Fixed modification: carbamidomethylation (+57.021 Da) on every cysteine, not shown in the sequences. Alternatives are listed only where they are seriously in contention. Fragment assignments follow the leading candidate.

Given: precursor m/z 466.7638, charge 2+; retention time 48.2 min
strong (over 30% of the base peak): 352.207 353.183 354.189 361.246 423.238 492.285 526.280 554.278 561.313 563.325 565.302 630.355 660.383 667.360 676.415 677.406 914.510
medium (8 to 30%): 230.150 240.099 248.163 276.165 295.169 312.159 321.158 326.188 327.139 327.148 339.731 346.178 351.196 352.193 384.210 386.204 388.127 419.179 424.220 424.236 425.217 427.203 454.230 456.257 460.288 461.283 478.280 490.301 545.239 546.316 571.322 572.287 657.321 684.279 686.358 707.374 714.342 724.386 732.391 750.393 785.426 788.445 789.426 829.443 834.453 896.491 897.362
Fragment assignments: {"248.16": "y2", "361.25": "y3", "492.29": "y4", "563.33": "y5", "676.42": "y6", "572.29": "b5", "230.15": "y2-18", "240.10": "b2-17", "352.19": "b3-18", "353.18": "b3-17", "423.24": "b4-18", "424.22": "b4-17", "554.28": "b5-18", "667.36": "b6-18"}
Proposed peptide: QQLAMLTK [99%]
Modified residues: none; Molecular formula: C40H73N11O12S; Theoretical neutral mass: 931.5161 Da; Precursor error: -3.3 ppm; Bond coverage: 5 of 7; Source protein: Protein lsd90 (lsd90, A9ZLL8); Residues: 455-462; Order not shown by the fragments: T7-K8

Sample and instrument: Source organism: Schizosaccharomyces pombe 927. The study identifies translational activators (Cbp7, Cbp8) and partners controlling Cytb and Cox1 synthesis in fission yeast mitochondria. cMyc-tagged Cbp7, Mrh5 and Ppr4 were immunoprecipitated from mitochondrial extracts, with an untagged wild type as control, and co-purifying proteins were identified by LC-MS/MS. Anti-cMyc immunoprecipitation from mitochondria (Mg2+), short SDS-PAGE migration, Coomassie staining, in-gel trypsin digestion; nanoElute C18 Aurora column 100 min gradient, timsTOF Pro PASEF DDA, m/z 100-1700. Sample details: material: mitochondria; extract: anti-cMyc immunoprecipitate. Enzymatic digestion was performed using trypsin. Recorded on timsTOF Pro.